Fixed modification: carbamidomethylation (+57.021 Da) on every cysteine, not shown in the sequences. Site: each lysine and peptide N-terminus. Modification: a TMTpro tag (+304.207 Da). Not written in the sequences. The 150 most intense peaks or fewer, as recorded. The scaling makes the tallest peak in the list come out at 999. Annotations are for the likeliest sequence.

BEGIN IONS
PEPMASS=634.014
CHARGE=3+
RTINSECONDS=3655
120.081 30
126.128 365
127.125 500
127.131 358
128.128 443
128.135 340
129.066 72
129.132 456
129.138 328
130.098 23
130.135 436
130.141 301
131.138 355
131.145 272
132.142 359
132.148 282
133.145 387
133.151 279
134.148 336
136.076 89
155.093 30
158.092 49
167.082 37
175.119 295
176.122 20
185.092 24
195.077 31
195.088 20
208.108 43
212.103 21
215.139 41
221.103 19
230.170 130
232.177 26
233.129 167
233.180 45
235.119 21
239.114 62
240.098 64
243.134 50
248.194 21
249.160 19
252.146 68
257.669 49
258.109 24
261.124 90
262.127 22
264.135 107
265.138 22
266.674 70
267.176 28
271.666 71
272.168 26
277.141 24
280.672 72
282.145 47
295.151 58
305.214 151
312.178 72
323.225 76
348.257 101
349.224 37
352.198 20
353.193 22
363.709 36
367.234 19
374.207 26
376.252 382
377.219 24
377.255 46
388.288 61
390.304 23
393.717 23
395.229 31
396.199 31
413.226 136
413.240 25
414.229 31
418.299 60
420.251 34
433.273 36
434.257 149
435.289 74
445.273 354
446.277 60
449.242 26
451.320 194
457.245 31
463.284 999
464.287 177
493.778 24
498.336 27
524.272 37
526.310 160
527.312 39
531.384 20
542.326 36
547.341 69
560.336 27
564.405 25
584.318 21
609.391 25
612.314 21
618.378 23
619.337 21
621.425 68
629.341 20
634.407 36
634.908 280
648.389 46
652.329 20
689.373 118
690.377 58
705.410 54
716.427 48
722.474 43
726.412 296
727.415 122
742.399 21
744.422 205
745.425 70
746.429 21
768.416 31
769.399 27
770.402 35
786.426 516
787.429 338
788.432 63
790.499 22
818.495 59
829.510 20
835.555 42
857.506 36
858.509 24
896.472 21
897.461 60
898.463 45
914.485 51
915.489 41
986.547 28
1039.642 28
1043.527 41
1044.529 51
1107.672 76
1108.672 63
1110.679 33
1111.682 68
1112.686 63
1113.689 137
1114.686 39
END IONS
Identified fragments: 126.128 reporter ion | 127.125 reporter ion | 127.131 reporter ion | 128.128 reporter ion | 128.135 reporter ion | 129.132 reporter ion | 129.138 reporter ion | 130.135 reporter ion | 130.141 reporter ion | 131.138 reporter ion | 131.145 reporter ion | 132.142 reporter ion | 132.148 reporter ion | 133.145 reporter ion | 133.151 reporter ion | 134.148 reporter ion | 136.076 imm(Y) | 158.092 y1-NH3 | 167.082 int. SP-H2O | 175.119 y1 | 176.122 y1 isotope | 185.092 int. SP | 215.139 int. LT | 221.103 int. TH-H2O | 233.129 int. PY-CO | 239.114 int. TH | 240.098 int. EQ-H2O | 243.134 int. LE | 258.109 int. EQ | 261.124 int. PY | 262.127 int. PY isotope | 264.135 int. SPP-H2O | 265.138 int. SPP-H2O isotope | 282.145 int. SPP | 295.151 y2-NH3 | 305.214 whole tag | 312.178 y2 | 348.257 a1 | 352.198 int. LTH | 374.207 int. PYL | 376.252 b1 | 377.255 b1 isotope | 393.717 y6++ | 395.229 int. PPSL | 396.199 y3-NH3 | 413.226 y3 | 414.229 y3 isotope | 435.289 a2 | 445.273 b2-H2O | 446.277 b2-H2O isotope | 463.284 b2 | 464.287 b2 isotope | 524.272 int. PPSLE | 526.310 y4 | 527.312 y4 isotope | 542.326 b3-H2O | 560.336 b3 | 612.314 int. PYLTH | 652.329 int. PPSLEQ | 689.373 y5 | 690.377 y5 isotope | 716.427 a5 | 726.412 b5-H2O | 727.415 b5-H2O isotope | 744.422 b5 | 745.425 b5 isotope | 746.429 b5 2nd isotope | 768.416 y6-H2O | 769.399 y6-NH3 | 786.426 y6 | 787.429 y6 isotope | 788.432 y6 2nd isotope | 829.510 a6 | 857.506 b6 | 858.509 b6 isotope | 896.472 y7-H2O | 897.461 y7-NH3 | 898.463 y7-NH3 isotope | 914.485 y7 | 915.489 y7 isotope | 986.547 b7 | 1043.527 y8 | 1044.529 y8 isotope
Putative peptide: ASPPSLEQPYLTHR
Reliability: 0.99
Close rivals: n/a
Molecular formula: C79[13C]7H135N21[15N]2O25
Calculated monoisotopic mass: 1899.0175 Da
Matched intensity: 79%
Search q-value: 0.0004
Source protein: WD repeat-containing protein 46 (Wdr46, Q9Z0H1)
Position in protein: 431-444
Species: Mus musculus
Neutral mass: 1899.020 Da
Order not shown by the fragments: P4-S5

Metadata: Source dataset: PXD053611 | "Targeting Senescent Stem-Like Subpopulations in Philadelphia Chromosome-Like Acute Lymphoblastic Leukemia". The sample under study is from Mus musculus. Recorded for this sample: run type: fraction series; material: leukemia cells from xenograft; health: CRLF2-rearranged Ph-like B-cell acute lymphoblastic leukemia; treatment: ruxolitinib in vivo; extract: TiO2 phosphopeptide enrichment; mixed channels: ruxolitinib 0, 3, 7, 28, 56 days in two xenograft models; fraction: 13. Protein cleavage by trypsin. Tandem mass spectra were obtained on Q Exactive HF by means of HCD fragmentation.